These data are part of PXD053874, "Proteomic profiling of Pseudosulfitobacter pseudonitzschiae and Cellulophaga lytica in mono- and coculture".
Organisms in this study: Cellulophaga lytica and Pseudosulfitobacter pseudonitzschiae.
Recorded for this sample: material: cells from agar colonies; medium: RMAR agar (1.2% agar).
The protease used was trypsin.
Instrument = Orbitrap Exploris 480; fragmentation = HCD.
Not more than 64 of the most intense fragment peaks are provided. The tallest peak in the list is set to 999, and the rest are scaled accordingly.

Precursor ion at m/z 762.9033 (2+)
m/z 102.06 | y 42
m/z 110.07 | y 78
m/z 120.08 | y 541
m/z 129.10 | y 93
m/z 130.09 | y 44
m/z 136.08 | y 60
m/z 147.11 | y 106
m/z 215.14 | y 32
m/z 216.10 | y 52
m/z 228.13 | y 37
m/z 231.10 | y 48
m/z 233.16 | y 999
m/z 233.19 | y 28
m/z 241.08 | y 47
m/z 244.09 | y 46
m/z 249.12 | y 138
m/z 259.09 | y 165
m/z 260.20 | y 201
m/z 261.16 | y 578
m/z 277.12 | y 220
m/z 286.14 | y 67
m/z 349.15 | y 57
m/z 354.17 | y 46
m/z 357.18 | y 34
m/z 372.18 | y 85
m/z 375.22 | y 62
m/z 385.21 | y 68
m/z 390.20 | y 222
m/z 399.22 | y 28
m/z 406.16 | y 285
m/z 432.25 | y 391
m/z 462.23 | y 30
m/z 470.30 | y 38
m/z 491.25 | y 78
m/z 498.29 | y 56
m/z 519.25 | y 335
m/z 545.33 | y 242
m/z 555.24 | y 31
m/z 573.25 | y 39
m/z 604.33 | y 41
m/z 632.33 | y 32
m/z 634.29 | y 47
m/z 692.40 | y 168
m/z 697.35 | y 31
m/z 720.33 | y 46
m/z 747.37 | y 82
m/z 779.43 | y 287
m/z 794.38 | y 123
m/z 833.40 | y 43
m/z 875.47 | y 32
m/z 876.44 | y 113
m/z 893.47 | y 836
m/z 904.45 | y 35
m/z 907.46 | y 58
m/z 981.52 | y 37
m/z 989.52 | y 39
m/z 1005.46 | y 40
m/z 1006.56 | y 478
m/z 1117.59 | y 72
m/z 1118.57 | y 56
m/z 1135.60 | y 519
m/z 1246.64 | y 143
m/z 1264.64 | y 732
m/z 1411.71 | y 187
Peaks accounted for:
147.11  y1
260.20  y2
375.22  y3
432.25  y4
545.33  y5
692.40  y6
779.43  y7
893.47  y8
1006.56  y9
1135.60  y10
1264.64  y11
1411.71  y12
261.16  b2
390.20  b3
519.25  b4
632.33  b5
833.40  b7
129.10  y1-18
130.09  y1-17
875.47  y8-18
876.44  y8-17
1117.59  y10-18
1118.57  y10-17
1246.64  y11-18
697.35  y12-18(2+)
233.16  a2
491.25  a4
604.33  a5
228.13  IN internal
231.10  EE-28 internal
241.08  EE-18 internal
249.12  FE-28 internal
259.09  EE internal
277.12  FE internal
286.14  IGD internal
349.15  NSF internal
354.17  EEI-18 internal
357.18  EIN internal
372.18  EEI internal
399.22  IGDL internal
406.16  FEE internal
462.23  INSF internal
102.06  immonium E
120.08  immonium F
Leading candidate: IFEEINSFIGDLK
Estimated probability: 99%
Elemental formula: C71H109N15O22 | Mass error: +3.2 ppm | Share of listed intensity explained: 90% | Protein's organism: Cellulophaga lytica | Observed mass: 1523.792 Da